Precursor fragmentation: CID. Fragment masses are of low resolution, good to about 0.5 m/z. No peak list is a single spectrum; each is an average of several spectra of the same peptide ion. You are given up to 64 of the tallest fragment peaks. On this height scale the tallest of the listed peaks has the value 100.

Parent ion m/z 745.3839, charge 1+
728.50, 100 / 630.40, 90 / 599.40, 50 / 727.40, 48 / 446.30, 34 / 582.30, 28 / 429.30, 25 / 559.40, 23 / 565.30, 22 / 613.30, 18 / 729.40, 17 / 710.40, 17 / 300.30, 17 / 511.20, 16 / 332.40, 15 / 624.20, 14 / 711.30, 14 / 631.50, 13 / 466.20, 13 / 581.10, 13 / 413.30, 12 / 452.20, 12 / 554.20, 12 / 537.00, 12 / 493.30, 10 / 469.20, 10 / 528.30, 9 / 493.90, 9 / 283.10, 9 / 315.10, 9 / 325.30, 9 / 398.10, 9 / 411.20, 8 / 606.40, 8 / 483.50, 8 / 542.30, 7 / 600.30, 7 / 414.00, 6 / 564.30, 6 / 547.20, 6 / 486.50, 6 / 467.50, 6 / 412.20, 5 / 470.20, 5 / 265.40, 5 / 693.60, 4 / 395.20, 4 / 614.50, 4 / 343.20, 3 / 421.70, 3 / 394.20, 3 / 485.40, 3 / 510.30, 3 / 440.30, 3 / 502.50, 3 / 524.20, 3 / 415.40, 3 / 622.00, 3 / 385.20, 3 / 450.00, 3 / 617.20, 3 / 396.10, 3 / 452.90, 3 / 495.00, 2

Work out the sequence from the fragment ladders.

The precursor at m/z 745.3839, charge 1+, has a neutral mass of 744.377 Da.

Starting from water plus a proton (19.018), the y series reads from the C-terminus:
y(n) 446.30: +427.28 = a gap, not read here
y(n) 559.40: +113.10 = L/I
y(n) 630.40: +71.00 = A
Whole peptide (MH+) minus the last y ion: 114.98 = D

The b ladder begins at 1.007 (a proton) and is read from the N-terminus:
b(n) 300.30: +299.29 = maybe L/I + W; order not shown
b(n) 528.30: +228.00 = maybe D + L/I, or E + V, or M + P, or N + N; order not shown
b(n) 599.40: +71.10 = A
Delta mass, final b ion to full peptide (MH+ minus water): 127.97 = K/Q

From these steps alone: DAL(228.00 Da)A(K/Q). L is written for L/I.

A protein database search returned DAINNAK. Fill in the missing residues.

228.00 Da is NN, whose residues add up to 228.086.
Calculated mass 744.377 Da; observed 744.377 Da.

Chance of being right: 0.99
Labelled peaks:
ion	m/z
b3	300.30
y4-NH3	429.30
y4	446.30
b5	528.30
y5	559.40
b6	599.40
b6 M+1	600.30
y6	630.40
y6 M+1	631.50
p-H2O	727.40
p-NH3	728.50